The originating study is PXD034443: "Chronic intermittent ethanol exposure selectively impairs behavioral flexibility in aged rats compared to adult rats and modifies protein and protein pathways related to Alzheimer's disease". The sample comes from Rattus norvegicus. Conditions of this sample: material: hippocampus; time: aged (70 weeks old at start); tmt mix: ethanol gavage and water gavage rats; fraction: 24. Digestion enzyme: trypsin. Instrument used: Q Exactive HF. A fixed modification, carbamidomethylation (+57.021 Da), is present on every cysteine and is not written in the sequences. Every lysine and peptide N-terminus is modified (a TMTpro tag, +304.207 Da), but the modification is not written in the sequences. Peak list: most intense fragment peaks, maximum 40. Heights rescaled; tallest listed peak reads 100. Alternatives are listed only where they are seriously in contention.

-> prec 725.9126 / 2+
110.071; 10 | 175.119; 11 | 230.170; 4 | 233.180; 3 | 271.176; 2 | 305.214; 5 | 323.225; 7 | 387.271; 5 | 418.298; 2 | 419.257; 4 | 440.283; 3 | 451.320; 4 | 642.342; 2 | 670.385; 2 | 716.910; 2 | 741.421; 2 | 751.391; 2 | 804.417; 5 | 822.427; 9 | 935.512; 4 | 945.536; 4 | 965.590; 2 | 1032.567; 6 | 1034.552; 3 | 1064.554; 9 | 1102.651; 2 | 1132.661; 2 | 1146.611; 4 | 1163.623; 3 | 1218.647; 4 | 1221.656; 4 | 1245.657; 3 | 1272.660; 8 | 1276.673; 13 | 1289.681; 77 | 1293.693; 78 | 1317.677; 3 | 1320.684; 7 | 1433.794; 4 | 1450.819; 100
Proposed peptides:
  NSGTSALEVLR, probability 99%
Explained intensity: 41%
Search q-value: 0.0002
Source protein: Voltage-dependent R-type calcium channel subunit alpha-1E (Cacna1e, Q07652)
Location: 352-362
Taxon: Rattus norvegicus
Neutral mass: 1449.811 Da
Order taken from the database: G3-S5
Fragment annotation: 175.119 y1, 387.271 y3, 945.536 y9, 1032.567 y10, 419.257 b1, 751.391 b5, 822.427 b6, 935.512 b7, 1064.554 b8, 1163.623 b9, 271.176 y2-NH3, 804.417 b6-H2O, 716.910 p-H2O^2+, 1450.819 p, 305.214 intact tag